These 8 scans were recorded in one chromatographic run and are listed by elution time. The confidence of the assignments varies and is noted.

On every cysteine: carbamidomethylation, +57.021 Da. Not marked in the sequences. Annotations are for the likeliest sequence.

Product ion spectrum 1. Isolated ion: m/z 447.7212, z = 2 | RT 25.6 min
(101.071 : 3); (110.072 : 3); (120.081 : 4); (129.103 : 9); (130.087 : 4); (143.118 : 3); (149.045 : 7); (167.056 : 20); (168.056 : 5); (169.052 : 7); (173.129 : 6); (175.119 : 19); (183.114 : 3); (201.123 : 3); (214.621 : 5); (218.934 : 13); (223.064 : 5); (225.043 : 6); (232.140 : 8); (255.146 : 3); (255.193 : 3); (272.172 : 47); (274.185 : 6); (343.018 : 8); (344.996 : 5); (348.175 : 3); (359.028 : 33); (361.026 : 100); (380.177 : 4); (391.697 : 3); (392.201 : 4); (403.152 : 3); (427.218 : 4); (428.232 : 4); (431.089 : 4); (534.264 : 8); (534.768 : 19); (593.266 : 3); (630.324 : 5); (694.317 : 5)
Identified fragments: 173.129 (a2); 175.119 (y1); 183.114 (b2-H2O); 201.123 (b2); 232.140 (y2); 428.232 (y4-H2O); 593.266 (y5); 694.317 (y6)
Candidate: VTTM[Oxidation]VDGR
Estimated probability: 90%
Calculated monoisotopic mass: 893.4277 Da
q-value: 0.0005
From protein: E3 ubiquitin-protein ligase TRIM56 (TRIM56, Q9BRZ2)
Order not shown by the fragments: V1-T2, M4-D6

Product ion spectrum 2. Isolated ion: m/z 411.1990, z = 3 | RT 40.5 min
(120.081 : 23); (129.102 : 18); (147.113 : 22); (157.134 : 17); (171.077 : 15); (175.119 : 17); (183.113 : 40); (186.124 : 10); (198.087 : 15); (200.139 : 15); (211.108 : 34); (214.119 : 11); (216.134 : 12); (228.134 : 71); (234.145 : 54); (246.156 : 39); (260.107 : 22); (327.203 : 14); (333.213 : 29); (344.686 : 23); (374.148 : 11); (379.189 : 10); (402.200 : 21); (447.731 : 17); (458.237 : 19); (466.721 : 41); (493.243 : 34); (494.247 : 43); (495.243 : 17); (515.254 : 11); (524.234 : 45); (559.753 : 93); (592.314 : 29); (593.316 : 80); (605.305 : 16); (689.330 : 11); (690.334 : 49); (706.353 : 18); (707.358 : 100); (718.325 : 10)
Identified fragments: 157.134 (a2); 175.119 (y1); 344.686 (y5++); 402.200 (y6++); 466.721 (y7++); 524.234 (y8++); 559.753 (y9++)
Candidate: IADEDRGNWR
Estimated probability: 98%
Calculated monoisotopic mass: 1230.5741 Da
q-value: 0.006
From protein: Eukaryotic translation initiation factor 3 subunit A (EIF3A, Q14152)
Order not shown by the fragments: R6-W9

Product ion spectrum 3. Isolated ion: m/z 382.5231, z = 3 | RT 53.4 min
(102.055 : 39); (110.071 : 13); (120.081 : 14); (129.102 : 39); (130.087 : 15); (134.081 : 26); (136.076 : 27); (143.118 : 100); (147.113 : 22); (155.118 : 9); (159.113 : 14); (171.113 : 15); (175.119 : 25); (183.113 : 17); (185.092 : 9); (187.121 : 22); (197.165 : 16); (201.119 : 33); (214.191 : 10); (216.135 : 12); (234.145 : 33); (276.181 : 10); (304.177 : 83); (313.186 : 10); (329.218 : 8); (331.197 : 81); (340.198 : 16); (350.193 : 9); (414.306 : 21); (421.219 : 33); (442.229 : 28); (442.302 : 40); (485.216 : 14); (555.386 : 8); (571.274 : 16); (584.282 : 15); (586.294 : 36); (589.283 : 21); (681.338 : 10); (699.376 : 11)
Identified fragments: 120.081 (immonium F); 136.076 (immonium Y); 175.119 (y1); 201.119 (b3++); 276.181 (a2); 304.177 (b2); 421.219 (y3-CH4SO); 485.216 (y3); 584.282 (y4-CH4SO); 681.338 (y5-CH4SO)
Candidate: RFPPYYM[Oxidation]R
Estimated probability: 95%
Calculated monoisotopic mass: 1144.5488 Da
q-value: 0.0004
From protein: Y-box-binding protein 1 (YBX1, P67809)
Order not shown by the fragments: R1-F2, P4-Y5, Y6-M7
Likely co-fragmented peptide: KISILEEPSK (3+), giving 147.113 (y1); 234.145 (y2); 329.218 (b3); 331.197 (y3); 442.302 (b4); 555.386 (b5); 589.283 (y5)

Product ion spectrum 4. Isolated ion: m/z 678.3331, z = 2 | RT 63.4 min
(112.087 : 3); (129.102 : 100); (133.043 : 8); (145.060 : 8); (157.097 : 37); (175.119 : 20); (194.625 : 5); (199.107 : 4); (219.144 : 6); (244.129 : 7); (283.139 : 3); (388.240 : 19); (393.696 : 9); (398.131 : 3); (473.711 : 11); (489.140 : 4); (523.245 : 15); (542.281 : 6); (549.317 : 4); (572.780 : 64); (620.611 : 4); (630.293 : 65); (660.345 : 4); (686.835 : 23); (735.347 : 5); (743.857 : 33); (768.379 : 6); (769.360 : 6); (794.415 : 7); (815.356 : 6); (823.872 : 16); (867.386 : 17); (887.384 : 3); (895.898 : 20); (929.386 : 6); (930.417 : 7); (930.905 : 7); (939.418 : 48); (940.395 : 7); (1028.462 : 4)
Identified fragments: 112.087 (immonium R-NH3); 175.119 (y1); 794.415 (y6)
Candidate: ATM[Oxidation]ELYQISQR
Estimated probability: 60%
Alternatives: something unlisted (40%)

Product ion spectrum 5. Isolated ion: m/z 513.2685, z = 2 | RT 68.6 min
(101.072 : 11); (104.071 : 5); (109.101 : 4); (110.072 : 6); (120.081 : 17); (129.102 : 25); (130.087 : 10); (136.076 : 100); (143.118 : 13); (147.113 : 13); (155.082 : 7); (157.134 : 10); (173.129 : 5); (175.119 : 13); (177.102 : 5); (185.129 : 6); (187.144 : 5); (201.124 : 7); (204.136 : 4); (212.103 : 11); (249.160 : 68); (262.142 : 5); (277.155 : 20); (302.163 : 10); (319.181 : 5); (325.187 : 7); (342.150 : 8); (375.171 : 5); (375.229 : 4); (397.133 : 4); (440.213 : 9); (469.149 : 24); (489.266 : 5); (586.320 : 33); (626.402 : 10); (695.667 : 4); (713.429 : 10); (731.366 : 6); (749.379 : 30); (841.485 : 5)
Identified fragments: 129.102 (y1-H2O); 130.087 (y1-NH3); 136.076 (immonium Y); 147.113 (y1); 212.103 (internal PN); 249.160 (a2); 262.142 (y2); 277.155 (b2); 325.187 (internal PNI); 375.229 (y3); 440.213 (b3); 489.266 (y4); 586.320 (y5); 731.366 (y6-H2O); 749.379 (y6)
Candidate: YLYPNIDK
Estimated probability: 90%
Calculated monoisotopic mass: 1024.5229 Da
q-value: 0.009
From protein: Signal transducer and activator of transcription 1-alpha/beta (STAT1, P42224)
Order not shown by the fragments: Y1-L2

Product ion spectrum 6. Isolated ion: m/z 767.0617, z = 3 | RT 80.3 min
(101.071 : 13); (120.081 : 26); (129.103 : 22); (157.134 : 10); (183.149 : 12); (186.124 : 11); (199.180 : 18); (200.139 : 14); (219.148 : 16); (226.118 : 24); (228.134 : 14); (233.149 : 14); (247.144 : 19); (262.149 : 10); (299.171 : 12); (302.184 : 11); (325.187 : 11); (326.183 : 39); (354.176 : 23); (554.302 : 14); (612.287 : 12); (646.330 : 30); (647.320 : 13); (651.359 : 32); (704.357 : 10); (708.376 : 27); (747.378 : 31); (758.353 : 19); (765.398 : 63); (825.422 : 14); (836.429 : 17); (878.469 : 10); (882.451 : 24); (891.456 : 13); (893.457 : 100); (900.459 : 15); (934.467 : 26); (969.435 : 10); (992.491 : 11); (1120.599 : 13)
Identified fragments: 101.071 (immonium Q); 200.139 (internal IN-CO); 226.118 (internal PQ); 228.134 (internal IN); 299.171 (internal GIQ); 325.187 (internal PIN); 326.183 (y6++); 554.302 (y5); 612.287 (b7-H2O); 651.359 (y6); 708.376 (y7); 758.353 (b8); 765.398 (y8); 836.429 (y9); 893.457 (y10); 969.435 (b11); 1120.599 (y12)
Candidate: GPM[Oxidation]TGGIQGPGPINIGAGGPPQGPR
Estimated probability: 90%
Calculated monoisotopic mass: 2298.1539 Da
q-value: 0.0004
From protein: Cleavage stimulation factor subunit 2 tau variant (CSTF2T, Q9H0L4)
Order not shown by the fragments: G1-Q8, G9-G11, P12-I13, N14-I15, P21-R25

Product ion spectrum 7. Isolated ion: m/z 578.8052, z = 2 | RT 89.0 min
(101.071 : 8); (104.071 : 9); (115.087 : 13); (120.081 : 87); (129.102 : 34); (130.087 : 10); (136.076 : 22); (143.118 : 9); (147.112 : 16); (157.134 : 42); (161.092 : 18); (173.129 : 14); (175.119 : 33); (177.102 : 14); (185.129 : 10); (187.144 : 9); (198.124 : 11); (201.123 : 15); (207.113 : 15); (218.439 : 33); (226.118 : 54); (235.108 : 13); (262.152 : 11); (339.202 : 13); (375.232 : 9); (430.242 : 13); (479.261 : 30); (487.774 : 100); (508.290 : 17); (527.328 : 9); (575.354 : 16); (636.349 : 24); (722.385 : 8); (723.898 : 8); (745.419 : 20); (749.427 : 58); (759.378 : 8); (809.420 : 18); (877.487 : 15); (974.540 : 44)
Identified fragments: 120.081 (immonium F); 173.129 (a2); 175.119 (y1); 201.123 (b2); 262.152 (y2); 375.232 (y3); 575.354 (y5); 722.385 (y6); 745.419 (y7-CH4SO); 809.420 (y7)
Candidate: LSFSM[Oxidation]SLLSR
Estimated probability: 99%
Calculated monoisotopic mass: 1155.5958 Da
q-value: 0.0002
From protein: Helicase MOV-10 (MOV10, Q9HCE1)
Order not shown by the fragments: L1-S2, S6-L7

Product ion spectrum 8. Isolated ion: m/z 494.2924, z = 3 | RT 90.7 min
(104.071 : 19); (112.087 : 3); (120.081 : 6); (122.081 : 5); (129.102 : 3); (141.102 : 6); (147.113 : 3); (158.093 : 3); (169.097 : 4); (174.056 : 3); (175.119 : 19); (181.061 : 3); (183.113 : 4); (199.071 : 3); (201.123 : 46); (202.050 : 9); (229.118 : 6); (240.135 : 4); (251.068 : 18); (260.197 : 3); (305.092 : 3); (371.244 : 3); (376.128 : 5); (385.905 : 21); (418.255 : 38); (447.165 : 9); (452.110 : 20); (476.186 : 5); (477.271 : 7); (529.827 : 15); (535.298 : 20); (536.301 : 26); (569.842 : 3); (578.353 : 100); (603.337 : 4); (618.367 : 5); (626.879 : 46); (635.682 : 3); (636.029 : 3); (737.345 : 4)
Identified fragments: 112.087 (immonium R-NH3); 141.102 (internal PA-CO); 158.093 (y1-NH3); 169.097 (internal PA); 175.119 (y1); 201.123 (a2); 229.118 (b2); 240.135 (internal PAA); 371.244 (y3); 385.905 (y10+++); 418.255 (y11+++); 529.827 (y9++); 569.842 (y10-NH3++); 578.353 (y10++); 618.367 (y11-NH3++); 626.879 (y11++)
Candidate: DLPPAALLYRPVR
Estimated probability: 90%
Calculated monoisotopic mass: 1479.8562 Da
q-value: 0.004
From protein: Constitutive coactivator of PPAR-gamma-like protein 1 (FAM120A, Q9NZB2)
Order not shown by the fragments: D1-L2, A5-R10, P11-V12

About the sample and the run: Source organism: Homo sapiens. Conditions of this sample: material: CD4+ T helper cells (TH0 culture); treatment: UV crosslinking; extract: oligo-dT RNA interactome capture eluate, RNase treated. Protein cleavage by trypsin. The fragmentation method was HCD, and the measurements were made on Q Exactive HF.